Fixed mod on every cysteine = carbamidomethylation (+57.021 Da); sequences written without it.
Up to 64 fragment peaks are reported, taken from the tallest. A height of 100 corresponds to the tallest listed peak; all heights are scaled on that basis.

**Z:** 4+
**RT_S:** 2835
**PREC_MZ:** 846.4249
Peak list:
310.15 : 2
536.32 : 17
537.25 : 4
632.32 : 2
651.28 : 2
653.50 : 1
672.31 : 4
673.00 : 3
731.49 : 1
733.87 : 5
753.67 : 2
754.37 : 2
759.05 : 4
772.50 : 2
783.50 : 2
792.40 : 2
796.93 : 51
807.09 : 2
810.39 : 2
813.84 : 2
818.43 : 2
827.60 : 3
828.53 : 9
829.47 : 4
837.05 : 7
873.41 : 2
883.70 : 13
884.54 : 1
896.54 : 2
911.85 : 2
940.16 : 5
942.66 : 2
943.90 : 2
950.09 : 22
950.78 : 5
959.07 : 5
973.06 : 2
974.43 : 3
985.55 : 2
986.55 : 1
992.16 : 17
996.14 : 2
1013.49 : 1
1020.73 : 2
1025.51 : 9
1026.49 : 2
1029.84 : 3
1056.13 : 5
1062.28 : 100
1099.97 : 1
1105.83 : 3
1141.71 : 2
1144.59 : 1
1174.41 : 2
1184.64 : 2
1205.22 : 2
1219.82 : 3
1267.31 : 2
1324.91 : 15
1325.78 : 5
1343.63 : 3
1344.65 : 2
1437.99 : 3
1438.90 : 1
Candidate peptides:
* AKPIGVMQMLDQGERDDKLIAVHADDPEYK (confident, 99%)
Modifications: none
Monoisotopic mass: 3381.6697 Da
Mass error: +0.2 ppm
Bonds covered: 7 of 29
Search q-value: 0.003
Organism: Chlamydomonas reinhardtii
Interpreted peaks:
- y2+, 310.15
- y4+, 536.32
- y8+, 974.43
- y19+++, 733.87
- y23++, 1343.63
- y26+++, 992.16
- y28+++, 1062.28
- b11+, 1184.64
- b26+++, 950.09
- b28+++, 1025.51

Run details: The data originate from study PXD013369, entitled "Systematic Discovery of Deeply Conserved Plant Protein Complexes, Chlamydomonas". In terms of species, the sample is from Chlamydomonas reinhardtii. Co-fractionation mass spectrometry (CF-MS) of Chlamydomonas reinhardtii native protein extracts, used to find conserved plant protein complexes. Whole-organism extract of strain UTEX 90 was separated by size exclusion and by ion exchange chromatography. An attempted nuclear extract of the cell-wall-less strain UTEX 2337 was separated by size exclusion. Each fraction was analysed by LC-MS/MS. Recorded for this sample: run type: fraction series; material: whole cells; fraction: 50. Digestion enzyme: trypsin. The fragments were produced by CID. Expect fragment mass errors of up to 0.5 m/z.